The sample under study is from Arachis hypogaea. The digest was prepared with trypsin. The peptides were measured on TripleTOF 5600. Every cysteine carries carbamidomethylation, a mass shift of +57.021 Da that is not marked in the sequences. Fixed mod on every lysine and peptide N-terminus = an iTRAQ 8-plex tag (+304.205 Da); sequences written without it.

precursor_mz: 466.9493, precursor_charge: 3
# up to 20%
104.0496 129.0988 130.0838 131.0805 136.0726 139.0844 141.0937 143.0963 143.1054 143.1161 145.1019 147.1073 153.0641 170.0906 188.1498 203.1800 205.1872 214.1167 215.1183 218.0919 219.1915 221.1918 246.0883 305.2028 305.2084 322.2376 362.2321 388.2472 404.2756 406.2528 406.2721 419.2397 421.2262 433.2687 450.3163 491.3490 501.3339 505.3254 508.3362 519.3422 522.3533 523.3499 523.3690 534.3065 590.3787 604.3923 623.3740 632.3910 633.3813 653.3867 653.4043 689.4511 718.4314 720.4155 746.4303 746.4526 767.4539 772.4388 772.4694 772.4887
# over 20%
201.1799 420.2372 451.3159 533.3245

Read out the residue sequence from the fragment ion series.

Neutral mass 1397.826 Da (precursor m/z 466.9493, 3+).

The y-ion series, read from the C-terminus, with a start of 19.018 (water plus a proton):
y1 451.3159: +432.2981 = K(+304.21)
y2 522.3533: +71.0374 = A
y3 653.4043: +131.0510 = M
The whole peptide (MH+) lies 745.43 above the last y ion, matching residues left unassigned

Reading from the N-terminal end, the b series starts at a proton (1.007):
b1 420.2372: +419.2299 = D with the terminal +304.21
b2 533.3245: +113.0873 = L/I
b3 632.3910: +99.0665 = V
b4 746.4303: +114.0393 = N
From the last b ion to the whole peptide (MH+, less water): 634.39 = residues left unassigned

The peptide in the match is DLVNMAK, at 1397.816 Da by calculation. The ladders do not distinguish L from I.

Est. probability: 0.99
Ion assignments:
internal VN	214.1167
internal NM	246.0883
b1	420.2372
y1	451.3159
a2	505.3254
y2	522.3533
b2	533.3245
a3	604.3923
b3	632.3910
y3	653.4043
b4	746.4303